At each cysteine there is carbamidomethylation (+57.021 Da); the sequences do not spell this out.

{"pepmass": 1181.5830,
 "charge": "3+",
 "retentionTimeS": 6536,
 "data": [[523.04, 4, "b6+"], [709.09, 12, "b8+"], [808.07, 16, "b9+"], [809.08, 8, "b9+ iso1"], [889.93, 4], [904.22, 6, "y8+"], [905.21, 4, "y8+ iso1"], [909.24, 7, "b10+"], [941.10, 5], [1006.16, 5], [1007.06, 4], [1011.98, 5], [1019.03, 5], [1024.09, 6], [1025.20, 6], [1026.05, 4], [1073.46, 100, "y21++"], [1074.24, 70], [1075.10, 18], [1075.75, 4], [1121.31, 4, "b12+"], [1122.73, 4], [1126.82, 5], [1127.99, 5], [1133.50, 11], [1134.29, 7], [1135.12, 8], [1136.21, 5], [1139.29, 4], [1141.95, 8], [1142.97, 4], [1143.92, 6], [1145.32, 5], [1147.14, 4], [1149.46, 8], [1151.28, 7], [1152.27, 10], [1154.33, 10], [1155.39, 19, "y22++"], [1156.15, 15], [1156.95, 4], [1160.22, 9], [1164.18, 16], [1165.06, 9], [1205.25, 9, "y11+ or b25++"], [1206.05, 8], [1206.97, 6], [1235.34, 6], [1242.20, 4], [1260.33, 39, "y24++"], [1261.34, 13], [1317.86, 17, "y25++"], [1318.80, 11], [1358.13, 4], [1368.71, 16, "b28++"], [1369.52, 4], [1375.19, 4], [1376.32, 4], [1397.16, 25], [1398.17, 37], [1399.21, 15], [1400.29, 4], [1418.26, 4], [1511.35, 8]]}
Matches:
1. [Formyl]-VAGGPLGEVTDPLYPGGSFDPLGLADDPEAFAELK: uncertain, 40%
2. something unlisted: uncertain, 60%
Observed mass: 3541.727 Da

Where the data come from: The protein sample was treated with trypsin for digestion. Fragmentation: CID. Fragments were measured at unit resolution, so match them within 0.5 m/z.